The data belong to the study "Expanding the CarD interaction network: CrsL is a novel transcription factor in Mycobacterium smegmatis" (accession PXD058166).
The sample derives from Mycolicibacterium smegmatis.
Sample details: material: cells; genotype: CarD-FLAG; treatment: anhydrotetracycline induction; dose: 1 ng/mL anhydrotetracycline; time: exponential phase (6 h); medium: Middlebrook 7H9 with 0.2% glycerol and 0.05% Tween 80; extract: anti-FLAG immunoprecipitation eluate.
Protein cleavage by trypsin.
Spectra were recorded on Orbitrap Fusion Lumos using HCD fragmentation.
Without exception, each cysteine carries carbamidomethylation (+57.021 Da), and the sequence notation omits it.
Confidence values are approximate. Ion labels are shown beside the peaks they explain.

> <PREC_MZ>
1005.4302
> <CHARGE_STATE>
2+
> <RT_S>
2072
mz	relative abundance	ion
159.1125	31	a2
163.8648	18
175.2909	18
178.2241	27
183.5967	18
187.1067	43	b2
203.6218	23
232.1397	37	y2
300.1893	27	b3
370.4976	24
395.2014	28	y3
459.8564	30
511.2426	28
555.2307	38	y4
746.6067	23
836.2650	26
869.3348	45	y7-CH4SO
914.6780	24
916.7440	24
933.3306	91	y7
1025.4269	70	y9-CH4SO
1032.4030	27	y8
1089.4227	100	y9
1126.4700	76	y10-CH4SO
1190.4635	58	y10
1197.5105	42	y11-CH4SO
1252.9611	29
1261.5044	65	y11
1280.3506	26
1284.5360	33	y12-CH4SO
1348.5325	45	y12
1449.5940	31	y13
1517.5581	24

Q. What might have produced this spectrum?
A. SVLTCTSATGVCAM(ox)CYGR
Estimated probability: 99%

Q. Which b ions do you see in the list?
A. b2 and b3.

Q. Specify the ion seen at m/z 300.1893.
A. The signal at m/z 300.1893 corresponds to b3, namely the first 3 residues (SVL), charge 1+.

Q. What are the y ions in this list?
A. y2, y3, y4, y7, y8, y9, y10, y11, y12 and y13.

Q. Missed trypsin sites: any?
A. No missed sites.